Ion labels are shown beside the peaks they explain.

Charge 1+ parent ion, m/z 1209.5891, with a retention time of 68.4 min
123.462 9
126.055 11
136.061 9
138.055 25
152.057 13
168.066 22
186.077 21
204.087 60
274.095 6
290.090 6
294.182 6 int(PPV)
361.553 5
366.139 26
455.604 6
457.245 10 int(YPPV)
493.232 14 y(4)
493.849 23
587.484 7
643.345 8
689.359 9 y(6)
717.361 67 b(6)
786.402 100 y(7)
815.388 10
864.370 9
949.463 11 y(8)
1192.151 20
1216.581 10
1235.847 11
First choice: YPYPPVPETF
Probability: 0.90
Not ruled out: -
Chemical formula: C61H80N10O16; Calculated monoisotopic mass: 1208.5754 Da; Matched intensity: 40%; Bond coverage: 4 of 9; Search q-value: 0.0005; Source protein: RPA-related protein RADX (RADX, Q6NSI4); Organism: Homo sapiens; Residues the ladder does not order: Y1-P2, P5-V6, P7-F10

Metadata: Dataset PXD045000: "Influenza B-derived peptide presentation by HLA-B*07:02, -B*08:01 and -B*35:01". Organism(s): Homo sapiens. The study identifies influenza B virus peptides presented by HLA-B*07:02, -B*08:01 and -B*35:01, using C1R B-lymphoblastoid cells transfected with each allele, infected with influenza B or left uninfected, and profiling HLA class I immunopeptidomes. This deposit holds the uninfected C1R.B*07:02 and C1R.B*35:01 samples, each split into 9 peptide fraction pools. Conditions of this sample: strain: C1R.B*35:01; material: B-lymphoblastoid cells; genotype: transfected with HLA-B*35:01; treatment: uninfected; extract: HLA class I peptides immunopurified with W6/32 antibody; fraction: pool 4. Protease treatment was omitted before the peptides were measured. Measurements were performed with Q Exactive as the instrument.